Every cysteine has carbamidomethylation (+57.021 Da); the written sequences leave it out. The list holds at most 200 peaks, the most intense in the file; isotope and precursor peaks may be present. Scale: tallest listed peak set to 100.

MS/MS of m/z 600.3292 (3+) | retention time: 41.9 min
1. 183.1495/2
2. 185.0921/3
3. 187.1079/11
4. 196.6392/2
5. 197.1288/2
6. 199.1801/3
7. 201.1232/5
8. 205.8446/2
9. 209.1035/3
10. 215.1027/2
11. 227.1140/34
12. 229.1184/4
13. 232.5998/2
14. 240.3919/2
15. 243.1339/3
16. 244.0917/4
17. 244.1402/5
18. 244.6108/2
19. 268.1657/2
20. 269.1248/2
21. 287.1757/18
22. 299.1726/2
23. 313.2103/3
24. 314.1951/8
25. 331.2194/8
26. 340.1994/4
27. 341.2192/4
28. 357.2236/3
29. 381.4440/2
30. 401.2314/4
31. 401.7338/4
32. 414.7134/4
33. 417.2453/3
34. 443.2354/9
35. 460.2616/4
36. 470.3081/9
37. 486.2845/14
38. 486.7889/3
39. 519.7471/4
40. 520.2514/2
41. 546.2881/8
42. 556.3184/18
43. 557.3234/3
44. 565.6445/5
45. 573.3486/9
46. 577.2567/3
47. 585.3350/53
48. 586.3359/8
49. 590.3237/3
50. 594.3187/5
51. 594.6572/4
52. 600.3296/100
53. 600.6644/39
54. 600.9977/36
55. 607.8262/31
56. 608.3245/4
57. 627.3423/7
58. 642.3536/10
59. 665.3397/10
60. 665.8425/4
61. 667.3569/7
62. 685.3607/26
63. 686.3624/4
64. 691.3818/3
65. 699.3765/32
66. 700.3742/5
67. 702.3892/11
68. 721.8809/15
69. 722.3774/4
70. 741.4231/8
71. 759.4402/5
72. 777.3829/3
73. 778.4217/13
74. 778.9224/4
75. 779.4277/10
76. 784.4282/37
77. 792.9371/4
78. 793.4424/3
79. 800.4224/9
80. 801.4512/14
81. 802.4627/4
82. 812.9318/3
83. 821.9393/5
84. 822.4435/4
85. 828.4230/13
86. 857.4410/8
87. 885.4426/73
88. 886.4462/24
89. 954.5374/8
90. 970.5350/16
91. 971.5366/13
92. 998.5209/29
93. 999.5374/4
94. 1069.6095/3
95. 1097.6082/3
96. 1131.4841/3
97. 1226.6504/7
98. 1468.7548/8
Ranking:
1. SRLLDNEGIVEIERR [99%]
Modifications: none | Formula: C75H131N25O26 | Theoretical neutral mass: 1797.9697 Da | Error: -2.2 ppm | Protein match: DUF4139 domain-containing protein (LMXM_08_29_2100, E9ALL3) | Position in protein: 600-614 | Organism: Leishmania mexicana | Observed mass: 1797.966 Da | Residues whose order the peaks leave open: S1-R2
Identified fragments: 201.12: LD-CO internal; 227.11: b2-NH3; 229.12: LD internal; 243.13: EI internal; 244.09: NE internal; 244.14: b2; 287.18: y4 2+; 313.21: y2-H2O; 314.20: y2-NH3; 331.22: y2; 340.20: b3-NH3; 357.22: b3; 401.23: y6 2+; 401.73: y6 2+ iso1; 414.71: b7 2+; 443.24: y3-NH3; 460.26: y3; 470.31: b4; 486.28: y8 2+; 486.79: y8 2+ iso1; 556.32: y4-NH3; 557.32: y4-NH3 iso1; 573.35: y4; 585.34: b5; 586.34: b5 iso1; 594.32: precursor-H2O 3+; 594.66: precursor-H2O 3+ iso1; 600.33: precursor 3+; 600.66: precursor 3+ iso1; 601.00: precursor 3+ iso2; 607.83: y10 2+; 608.32: y10 2+ iso1; 665.34: y11 2+; 665.84: y11 2+ iso1; 685.36: y5-NH3; 686.36: y5-NH3 iso1; 699.38: b6; 700.37: b6 iso1; 702.39: y5; 721.88: y12 2+; 722.38: y12 2+ iso1; 778.42: y13 2+; 778.92: y13 2+ iso1; 784.43: y6-NH3; 800.42: a7; 801.45: y6; 812.93: b14 2+; 828.42: b7; 857.44: a8; 885.44: b8; 886.45: b8 iso1; 954.54: y8-NH3; 970.54: a9; 971.54: a9 iso1; 998.52: b9; 1468.75: b13

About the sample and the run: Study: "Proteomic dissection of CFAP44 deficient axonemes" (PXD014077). The sample comes from Leishmania mexicana MHOM/GT/2001/U1103. Conditions of this sample: strain: MHOM/GT/2001/U1103 Cas9 T7; material: flagellar skeletons (axonemes) of promastigotes; genotype: parental (Cas9 T7); extract: detergent- and salt-insoluble flagellar skeleton fraction. Enzyme: trypsin. Run on Q Exactive, fragmented with HCD.